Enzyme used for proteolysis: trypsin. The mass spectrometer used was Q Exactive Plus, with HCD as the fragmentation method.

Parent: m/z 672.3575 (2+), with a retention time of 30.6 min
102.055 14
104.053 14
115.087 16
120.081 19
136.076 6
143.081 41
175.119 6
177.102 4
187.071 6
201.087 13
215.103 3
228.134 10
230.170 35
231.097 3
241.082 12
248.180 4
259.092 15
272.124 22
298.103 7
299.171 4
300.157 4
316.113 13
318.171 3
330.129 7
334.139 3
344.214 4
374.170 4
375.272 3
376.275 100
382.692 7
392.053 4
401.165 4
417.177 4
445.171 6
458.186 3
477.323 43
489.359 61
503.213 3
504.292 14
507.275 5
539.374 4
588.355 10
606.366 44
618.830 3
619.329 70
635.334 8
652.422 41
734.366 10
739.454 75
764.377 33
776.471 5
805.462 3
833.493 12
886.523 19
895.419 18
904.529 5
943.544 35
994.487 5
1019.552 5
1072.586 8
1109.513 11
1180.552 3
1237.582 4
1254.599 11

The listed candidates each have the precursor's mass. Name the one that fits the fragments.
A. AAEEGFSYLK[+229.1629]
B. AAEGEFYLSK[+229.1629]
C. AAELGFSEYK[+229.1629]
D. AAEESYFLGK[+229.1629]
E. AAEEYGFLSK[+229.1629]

A (AAEEGFSYLK[+229.1629]). Matched b and y fragment ions: 11 for A, 7 for B, 4 for C, 6 for D and 6 for E.

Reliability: near certain, 99%
Labelled peaks:
ion	m/z
Imm-E	102.055
a2	115.087
Imm-F	120.081
Imm-Y	136.076
b2	143.081
int. EG	187.071
int. AE	201.087
intact tag	230.170
int. EE-CO	231.097
int. EE-H2O	241.082
int. EE	259.092
b3	272.124
int. EEG-H2O	298.103
int. EEG	316.113
int. AEE	330.129
int. EGF	334.139
y1	376.275
b4	401.165
b5	458.186
y2	489.359
y3	652.422
y4	739.454
y5	886.523
y6	943.544
y7	1072.586